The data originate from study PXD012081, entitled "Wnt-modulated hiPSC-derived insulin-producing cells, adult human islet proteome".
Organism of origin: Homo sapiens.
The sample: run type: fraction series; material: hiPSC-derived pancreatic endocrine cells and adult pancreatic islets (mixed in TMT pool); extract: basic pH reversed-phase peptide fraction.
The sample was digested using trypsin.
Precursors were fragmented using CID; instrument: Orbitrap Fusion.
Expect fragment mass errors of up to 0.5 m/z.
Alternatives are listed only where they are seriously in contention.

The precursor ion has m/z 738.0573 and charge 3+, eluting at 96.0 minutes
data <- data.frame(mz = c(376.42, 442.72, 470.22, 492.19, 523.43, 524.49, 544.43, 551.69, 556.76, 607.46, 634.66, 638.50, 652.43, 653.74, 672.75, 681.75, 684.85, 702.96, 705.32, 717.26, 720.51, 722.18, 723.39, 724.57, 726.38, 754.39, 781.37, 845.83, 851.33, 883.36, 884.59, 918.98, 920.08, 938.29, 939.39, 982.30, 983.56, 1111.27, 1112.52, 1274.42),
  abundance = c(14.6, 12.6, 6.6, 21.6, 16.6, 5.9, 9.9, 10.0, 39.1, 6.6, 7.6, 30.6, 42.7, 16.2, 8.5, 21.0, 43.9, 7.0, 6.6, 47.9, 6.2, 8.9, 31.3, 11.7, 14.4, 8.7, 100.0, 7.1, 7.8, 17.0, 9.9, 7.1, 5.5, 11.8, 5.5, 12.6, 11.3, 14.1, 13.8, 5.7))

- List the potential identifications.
  [TMT6plex]-NISPIEVEYSQAEM[Oxidation]K[TMT6plex]
Chance of being right: 99%
Close rivals: nothing close

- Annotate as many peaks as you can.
  781.37 b12(2+), 652.43 y3, 556.76 b8(2+), 723.39 y4, 492.19 b7(2+), 681.75 b10(2+), 883.36 b6, 523.43 y2, 376.42 y1, 726.38 a5, 938.29 y6, 724.57 y4 M+1, 551.69 y7(2+), 544.43 b3, 754.39 b5, 851.33 y5, 918.98 b14(2+), 845.83 b13(2+), 705.32 y4-H2O, 524.49 y2 M+1, 939.39 y6 M+1

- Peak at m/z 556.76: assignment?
  The peak at m/z 556.76 is b8(2+): the first 8 residues (NISPIEVE), charge 2+.